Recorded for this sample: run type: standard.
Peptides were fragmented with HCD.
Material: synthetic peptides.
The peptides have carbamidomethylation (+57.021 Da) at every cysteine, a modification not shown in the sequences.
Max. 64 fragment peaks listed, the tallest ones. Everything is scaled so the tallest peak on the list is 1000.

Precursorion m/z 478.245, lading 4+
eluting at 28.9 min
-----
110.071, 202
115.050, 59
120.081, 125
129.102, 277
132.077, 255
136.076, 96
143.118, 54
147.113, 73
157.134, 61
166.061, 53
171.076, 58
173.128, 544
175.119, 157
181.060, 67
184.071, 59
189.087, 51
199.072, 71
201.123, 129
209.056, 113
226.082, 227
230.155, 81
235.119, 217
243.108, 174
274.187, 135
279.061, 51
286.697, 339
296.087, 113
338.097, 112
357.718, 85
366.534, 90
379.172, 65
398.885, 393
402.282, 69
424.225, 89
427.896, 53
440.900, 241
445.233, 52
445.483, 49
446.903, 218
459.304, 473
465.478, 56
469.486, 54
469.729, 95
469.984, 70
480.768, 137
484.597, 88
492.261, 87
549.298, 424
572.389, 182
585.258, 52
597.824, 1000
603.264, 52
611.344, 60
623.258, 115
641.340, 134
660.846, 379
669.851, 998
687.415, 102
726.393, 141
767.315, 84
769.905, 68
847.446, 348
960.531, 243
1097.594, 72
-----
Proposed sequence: NQESLGSPHICDLGKVR
Probability correct: 0.99
Competing matches: -
PTMs: only the fixed ones
Formula: C79H132N26O27S
Calculated mass: 1908.9476 Da
Cleavages seen: 15 of 16
Fragment assignments: imm. H 110.071 | int. SL-CO 173.128 | y1 175.119 | int. SL 201.123 | b2-NH3 226.082 | y4++ 230.155 | int. PH 235.119 | b2 243.108 | y2 274.187 | y5++ 286.697 | y9+++ 366.534 | int. GSPH 379.172 | y10+++ 398.885 | y3 402.282 | y7++ 424.225 | y11+++ 427.896 | y12+++ 446.903 | y4 459.304 | y8++ 480.768 | y13+++ 484.597 | y9++ 549.298 | y5 572.389 | y10++ 597.824 | int. PHICD 623.258 | y11++ 641.340 | y12-H2O++ 660.846 | y12++ 669.851 | y6 687.415 | y13++ 726.393 | y14++ 769.905 | y7 847.446 | y8 960.531 | y9 1097.594